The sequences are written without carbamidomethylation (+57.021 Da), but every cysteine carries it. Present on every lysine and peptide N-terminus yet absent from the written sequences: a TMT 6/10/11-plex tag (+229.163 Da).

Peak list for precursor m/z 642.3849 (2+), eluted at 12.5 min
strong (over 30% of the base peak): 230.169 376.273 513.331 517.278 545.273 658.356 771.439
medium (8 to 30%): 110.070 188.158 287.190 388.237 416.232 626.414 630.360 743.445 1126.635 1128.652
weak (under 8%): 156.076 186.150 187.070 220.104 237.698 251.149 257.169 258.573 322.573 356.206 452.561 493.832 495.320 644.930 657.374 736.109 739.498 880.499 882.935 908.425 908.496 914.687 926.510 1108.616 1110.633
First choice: GEEIIHK
Match confidence: 50%
Also possible: GEEILHK, probability 50%
I/L variants: identical fragment masses.
Observed mass: 1282.755 Da
Labelled peaks (top candidate): 110.07 imm(H), 230.17 tag ion, 251.15 internal IH, 287.19 b1, 376.27 y1, 388.24 a2, 416.23 b2, 495.32 y2-H2O, 513.33 y2, 517.28 a3, 545.27 b3, 626.41 y3, 630.36 a4, 658.36 b4, 739.50 y4, 743.45 a5, 771.44 b5, 880.50 a6, 908.50 b6

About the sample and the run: Digested with trypsin. Method used for fragmentation: HCD.